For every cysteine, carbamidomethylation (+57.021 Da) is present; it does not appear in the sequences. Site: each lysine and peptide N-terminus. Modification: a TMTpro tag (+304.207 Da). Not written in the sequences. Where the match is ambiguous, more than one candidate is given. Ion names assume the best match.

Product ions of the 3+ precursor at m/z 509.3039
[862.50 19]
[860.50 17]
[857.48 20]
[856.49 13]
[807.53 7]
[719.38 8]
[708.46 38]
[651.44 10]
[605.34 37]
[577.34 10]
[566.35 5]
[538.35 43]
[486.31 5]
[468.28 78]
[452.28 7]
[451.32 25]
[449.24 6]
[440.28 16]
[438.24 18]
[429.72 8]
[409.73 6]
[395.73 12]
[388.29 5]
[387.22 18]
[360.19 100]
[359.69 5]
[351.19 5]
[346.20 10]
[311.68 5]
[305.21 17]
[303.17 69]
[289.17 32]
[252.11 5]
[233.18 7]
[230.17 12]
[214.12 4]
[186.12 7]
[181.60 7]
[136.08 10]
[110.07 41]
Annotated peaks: y1 +K 451.32 | y2 +S 538.35 | y3 +L 651.44 | y4 +G 708.46 | y5 +V 807.53 | b1 +Y 468.28 | b2 +H 605.34 | b2++ 303.17 | b3 +N 719.38 | b3++ 360.19 | b4++ +V 409.73 | b5++ +G 438.24 | y6-H2O++ 452.28 | b3-H2O++ 351.19 | b5-NH3++ 429.72 | a1 440.28 | a2 577.34 | internal-NV-CO 186.12 | internal-NV 214.12 | internal-HN 252.11 | imm. H 110.07 | imm. Y 136.08 | intact tag 305.21
Candidate: YHNVGLSK, 0.99
Monoisotopic mass: 1524.8910 Da
Precursor error: -0.7 ppm
Explained intensity: 74%
Cleavages seen: 7 of 7
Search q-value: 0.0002
Protein: Heterogeneous nuclear ribonucleoprotein D0 (Hnrnpd, Q60668)
Protein's organism: Mus musculus
Precursor neutral mass: 1524.890 Da
Order not fixed by the main ion series: none

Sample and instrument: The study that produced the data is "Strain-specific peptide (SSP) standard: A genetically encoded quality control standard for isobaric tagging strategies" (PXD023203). Organism of origin: Mus musculus. The sample: material: liver; mixed channels: liver from 8 mouse strains (129S1/SvImJ, A/J, C57BL/6J, CAST/EiJ, NOD/ShiLtJ, NZO/HlLtJ, PWK/PhJ, WSB/EiJ). Digestion: trypsin. Instrument and fragmentation method: Orbitrap Eclipse, HCD.